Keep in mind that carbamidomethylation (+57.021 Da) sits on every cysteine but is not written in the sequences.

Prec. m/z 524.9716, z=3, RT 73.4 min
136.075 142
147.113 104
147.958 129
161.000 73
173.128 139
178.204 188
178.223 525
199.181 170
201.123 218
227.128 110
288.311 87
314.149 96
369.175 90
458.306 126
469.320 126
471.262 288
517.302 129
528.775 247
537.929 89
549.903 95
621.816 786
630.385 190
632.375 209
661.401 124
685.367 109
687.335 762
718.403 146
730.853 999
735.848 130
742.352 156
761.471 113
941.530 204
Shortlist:
* LLK[GG]YPDVIQELK (confidence 90%)
Modified residues: a diglycine remnant of ubiquitin on K3 | Molecular formula: C73H121N17O21 | Monoisotopic mass: 1571.8923 Da | Matched intensity: 22% | From protein: Metal transporter CNNM4 (CNNM4, Q6P4Q7) | Position in protein: 578-589 | Observed mass: 1571.893 Da | Order not shown by the fragments: L1-K3, P5-V7, Q9-L11
Annotation: {"y1": 147.11, "y4": 517.30, "y5": 630.39, "y8": 941.53, "y8++": 471.26, "b3": 469.32, "b4": 632.38, "a2": 199.18, "imm Y": 136.08}

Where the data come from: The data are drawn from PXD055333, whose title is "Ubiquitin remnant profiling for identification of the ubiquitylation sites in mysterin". Organism: Homo sapiens. Recorded for this sample: strain: HEK293T; material: cells; genotype: mysterin RING finger and ATPase mutant (H4014N/K2426A/K2775A) overexpression; extract: K-ε-GG ubiquitin remnant peptide enrichment. Digestion enzyme: trypsin. Measured on Orbitrap Fusion Lumos (HCD).